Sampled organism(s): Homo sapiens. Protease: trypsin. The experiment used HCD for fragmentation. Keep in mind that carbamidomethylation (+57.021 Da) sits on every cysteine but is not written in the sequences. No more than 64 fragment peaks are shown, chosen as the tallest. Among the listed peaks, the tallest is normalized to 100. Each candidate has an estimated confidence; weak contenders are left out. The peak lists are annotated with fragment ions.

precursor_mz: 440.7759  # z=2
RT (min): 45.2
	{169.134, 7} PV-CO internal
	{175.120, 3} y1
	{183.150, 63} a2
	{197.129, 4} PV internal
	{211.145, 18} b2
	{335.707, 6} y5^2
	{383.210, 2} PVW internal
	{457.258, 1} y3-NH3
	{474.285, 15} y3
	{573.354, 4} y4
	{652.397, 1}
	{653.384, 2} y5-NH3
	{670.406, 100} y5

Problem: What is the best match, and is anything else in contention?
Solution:
#1 PIPVWIR, probability 98%

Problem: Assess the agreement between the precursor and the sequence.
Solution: Theoretical m/z 440.7738; mass error +4.8 ppm.

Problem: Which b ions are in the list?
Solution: b2.

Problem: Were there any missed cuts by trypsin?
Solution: No site was missed.

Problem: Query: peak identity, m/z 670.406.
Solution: Ion: y5. m/z: 670.406. Corresponds to the last 5 residues (PVWIR), charge 1+.